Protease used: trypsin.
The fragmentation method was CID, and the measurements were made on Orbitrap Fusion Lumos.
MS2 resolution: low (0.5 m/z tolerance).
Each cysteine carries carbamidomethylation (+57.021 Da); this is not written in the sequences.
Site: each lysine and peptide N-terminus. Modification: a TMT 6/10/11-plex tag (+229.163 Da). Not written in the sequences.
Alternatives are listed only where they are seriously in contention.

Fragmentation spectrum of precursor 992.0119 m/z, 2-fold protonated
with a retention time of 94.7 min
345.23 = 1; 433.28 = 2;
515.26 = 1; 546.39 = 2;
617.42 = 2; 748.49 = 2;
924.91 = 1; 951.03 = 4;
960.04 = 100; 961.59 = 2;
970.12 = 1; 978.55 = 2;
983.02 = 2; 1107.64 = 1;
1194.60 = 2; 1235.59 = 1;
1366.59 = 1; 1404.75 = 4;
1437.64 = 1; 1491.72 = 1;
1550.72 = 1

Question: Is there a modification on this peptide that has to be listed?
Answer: The answer is yes: oxidation on M2.

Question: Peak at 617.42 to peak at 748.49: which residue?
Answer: Gap 131.07: methionine (M), residue mass 131.04.

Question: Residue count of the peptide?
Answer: It contains 14 residues.

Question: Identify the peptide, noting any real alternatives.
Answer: DM(ox)SPLSETEMALGK - confident

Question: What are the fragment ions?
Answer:
y11: 1404.75
y7-NH3: 961.59
y5: 748.49
precursor-H2O 2+: 983.02
y2: 433.28
y4: 617.42
y3: 546.39
b12: 1550.72
b11: 1437.64
b10: 1366.59
b9: 1235.59
b1: 345.23